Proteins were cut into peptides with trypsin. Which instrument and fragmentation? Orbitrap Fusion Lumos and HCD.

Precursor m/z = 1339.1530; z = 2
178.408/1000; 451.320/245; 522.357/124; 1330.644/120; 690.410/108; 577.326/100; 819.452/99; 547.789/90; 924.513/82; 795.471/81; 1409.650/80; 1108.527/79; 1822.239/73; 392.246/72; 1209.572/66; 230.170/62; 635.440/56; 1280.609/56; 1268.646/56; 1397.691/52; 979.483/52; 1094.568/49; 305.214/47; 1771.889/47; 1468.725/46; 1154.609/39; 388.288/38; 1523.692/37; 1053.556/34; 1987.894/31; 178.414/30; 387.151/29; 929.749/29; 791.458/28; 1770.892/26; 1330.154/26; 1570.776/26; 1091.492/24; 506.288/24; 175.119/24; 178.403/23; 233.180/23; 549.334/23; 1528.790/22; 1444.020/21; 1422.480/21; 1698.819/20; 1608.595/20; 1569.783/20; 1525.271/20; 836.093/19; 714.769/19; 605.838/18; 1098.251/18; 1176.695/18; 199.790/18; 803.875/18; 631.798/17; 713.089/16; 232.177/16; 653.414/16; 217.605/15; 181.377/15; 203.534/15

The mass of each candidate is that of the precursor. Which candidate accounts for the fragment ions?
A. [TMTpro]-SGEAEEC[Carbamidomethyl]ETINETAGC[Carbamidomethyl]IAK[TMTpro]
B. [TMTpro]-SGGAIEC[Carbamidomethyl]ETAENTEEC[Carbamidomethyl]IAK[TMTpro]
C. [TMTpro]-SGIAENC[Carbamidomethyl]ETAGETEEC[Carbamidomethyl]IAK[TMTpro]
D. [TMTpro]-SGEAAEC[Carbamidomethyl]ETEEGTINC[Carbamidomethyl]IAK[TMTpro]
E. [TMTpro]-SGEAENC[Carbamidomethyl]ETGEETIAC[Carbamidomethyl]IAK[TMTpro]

Selected: B, [TMTpro]-SGGAIEC[Carbamidomethyl]ETAENTEEC[Carbamidomethyl]IAK[TMTpro]. Tally of matched b and y ions: 6 for A, 24 for B, 9 for C, 5 for D and 5 for E.

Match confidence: high, 99%
Assigned peaks:
305.214 → cleaved tag
392.246 → b1
451.320 → y1
506.288 → b3
522.357 → y2
549.334 → a4
577.326 → b4
635.440 → y3
690.410 → b5
791.458 → a6
795.471 → y4
819.452 → b6
924.513 → y5
979.483 → b7
1053.556 → y6
1108.527 → b8
1154.609 → y7
1209.572 → b9
1268.646 → y8
1280.609 → b10
1330.154 → precursor-H2O^2+
1330.644 → precursor-NH3^2+
1397.691 → y9
1409.650 → b11
1468.725 → y10
1523.692 → b12
1569.783 → y11
1570.776 → y11 isotope
1698.819 → y12
1987.894 → y14